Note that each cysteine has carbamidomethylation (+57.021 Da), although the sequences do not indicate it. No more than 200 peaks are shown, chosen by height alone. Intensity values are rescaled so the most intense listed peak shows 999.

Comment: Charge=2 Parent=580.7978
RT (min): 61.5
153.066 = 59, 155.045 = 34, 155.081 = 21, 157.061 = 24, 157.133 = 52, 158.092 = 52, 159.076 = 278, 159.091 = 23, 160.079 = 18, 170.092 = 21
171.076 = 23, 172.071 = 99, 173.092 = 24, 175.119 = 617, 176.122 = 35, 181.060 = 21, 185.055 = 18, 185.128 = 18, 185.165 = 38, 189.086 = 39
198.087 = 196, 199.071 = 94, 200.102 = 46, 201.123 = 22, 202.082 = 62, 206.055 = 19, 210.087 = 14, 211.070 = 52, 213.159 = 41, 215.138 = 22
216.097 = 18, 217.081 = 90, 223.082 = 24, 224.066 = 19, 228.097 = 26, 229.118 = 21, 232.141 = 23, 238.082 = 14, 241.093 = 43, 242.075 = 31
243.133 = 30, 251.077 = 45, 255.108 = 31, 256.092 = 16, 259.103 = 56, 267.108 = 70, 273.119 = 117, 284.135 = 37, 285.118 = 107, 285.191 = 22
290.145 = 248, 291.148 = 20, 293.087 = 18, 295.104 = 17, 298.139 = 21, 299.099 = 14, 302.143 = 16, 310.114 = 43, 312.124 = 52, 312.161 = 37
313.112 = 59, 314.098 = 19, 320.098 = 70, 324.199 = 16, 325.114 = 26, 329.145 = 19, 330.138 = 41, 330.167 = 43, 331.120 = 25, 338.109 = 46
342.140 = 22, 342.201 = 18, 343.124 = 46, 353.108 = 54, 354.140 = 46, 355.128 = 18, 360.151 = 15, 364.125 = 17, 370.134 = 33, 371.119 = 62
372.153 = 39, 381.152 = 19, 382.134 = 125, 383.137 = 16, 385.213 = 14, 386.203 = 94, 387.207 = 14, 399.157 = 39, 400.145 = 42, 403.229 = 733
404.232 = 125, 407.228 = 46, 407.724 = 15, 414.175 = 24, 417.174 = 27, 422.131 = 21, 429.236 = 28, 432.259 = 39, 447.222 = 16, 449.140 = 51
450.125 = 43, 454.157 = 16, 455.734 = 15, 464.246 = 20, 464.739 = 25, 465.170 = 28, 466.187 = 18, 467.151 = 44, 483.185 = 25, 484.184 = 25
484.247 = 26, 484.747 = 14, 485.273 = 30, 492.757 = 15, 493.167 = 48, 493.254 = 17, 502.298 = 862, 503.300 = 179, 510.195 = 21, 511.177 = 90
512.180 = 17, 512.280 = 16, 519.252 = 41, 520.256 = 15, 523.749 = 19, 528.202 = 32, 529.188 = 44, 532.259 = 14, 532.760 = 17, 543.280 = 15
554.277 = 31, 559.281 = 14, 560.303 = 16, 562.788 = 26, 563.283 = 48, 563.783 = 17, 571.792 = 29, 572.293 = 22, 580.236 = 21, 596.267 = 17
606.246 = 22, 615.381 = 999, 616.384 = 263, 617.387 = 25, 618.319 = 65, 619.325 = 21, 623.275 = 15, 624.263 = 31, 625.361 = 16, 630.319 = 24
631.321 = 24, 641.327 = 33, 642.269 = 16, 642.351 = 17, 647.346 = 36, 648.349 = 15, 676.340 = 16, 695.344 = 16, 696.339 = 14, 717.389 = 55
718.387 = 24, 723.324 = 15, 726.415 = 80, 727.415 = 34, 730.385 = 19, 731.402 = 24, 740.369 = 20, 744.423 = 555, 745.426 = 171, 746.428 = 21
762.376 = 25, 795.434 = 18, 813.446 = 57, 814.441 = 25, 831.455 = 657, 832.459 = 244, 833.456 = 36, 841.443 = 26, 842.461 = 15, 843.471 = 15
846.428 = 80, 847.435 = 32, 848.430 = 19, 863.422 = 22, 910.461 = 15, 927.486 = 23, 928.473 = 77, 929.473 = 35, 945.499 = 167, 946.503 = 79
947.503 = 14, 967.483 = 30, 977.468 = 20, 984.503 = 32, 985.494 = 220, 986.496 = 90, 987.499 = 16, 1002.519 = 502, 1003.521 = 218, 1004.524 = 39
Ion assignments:
175.119	y1 +R
290.145	y2 +D
403.229	y3 +L
502.298	y4 +V
615.381	y5 +L
744.423	y6 +E
831.455	y7 +S
945.499	y8 +N
1002.519	y9 +G
159.076	b2 +GT
216.097	b3 +G
330.138	b4 +N
417.174	b5 +S
158.092	y1-NH3
273.119	y2-NH3
386.203	y3-NH3
485.273	y4-NH3
726.415	y6-H2O
813.446	y7-H2O
407.228	y7-H2O^2
927.486	y8-H2O
928.473	y8-NH3
464.246	y8-H2O^2
464.739	y8-NH3^2
984.503	y9-H2O
985.494	y9-NH3
492.757	y9-H2O^2
493.254	y9-NH3^2
543.280	y10-H2O^2
198.087	b3-H2O
313.112	b4-NH3
399.157	b5-H2O
400.145	b5-NH3
528.202	b6-H2O
529.188	b6-NH3
642.269	b7-NH3
302.143	a4
571.792	prec-H2O^2
172.071	internal-GN
185.165	internal-LV-CO
189.086	internal-SE-CO
199.071	internal-SE-H2O
201.123	internal-LD-CO
202.082	internal-NS
213.159	internal-LV
215.138	internal-EL-CO
217.081	internal-SE
229.118	internal-LD
241.093	internal-GNS-H2O
243.133	internal-EL
259.103	internal-GNS
330.167	internal-SEL
342.201	internal-ELV
360.151	internal-TGNS
429.236	internal-SELV
160.079	b2+i
176.122	y1+i
291.148	y2+i
387.207	y3-NH3+i
404.232	y3+i
503.300	y4+i
572.293	prec-H2O^2+i
616.384	y5+i
617.387	y5+2i
727.415	y6-H2O+i
745.426	y6+i
746.428	y6+2i
832.459	y7+i
833.456	y7+2i
929.473	y8-NH3+i
946.503	y8+i
947.503	y8+2i
986.496	y9-NH3+i
987.499	y9-NH3+2i
1003.521	y9+i
1004.524	y9+2i
Peptide: GTGNSELVLDR [weak, 50%]; alternatively GTGNSEIVLDR [weak, 50%]
These differ only by I and L, which have the same mass.

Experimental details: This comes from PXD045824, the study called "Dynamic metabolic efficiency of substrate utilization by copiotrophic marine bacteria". The study's record names Alteromonas macleodii and Ruegeria pomeroyi DSS-3. Conditions of this sample: strain: DSS-3; material: cells; medium: acetate. Peptides were generated by digestion with trypsin. Instrument used: Orbitrap Fusion.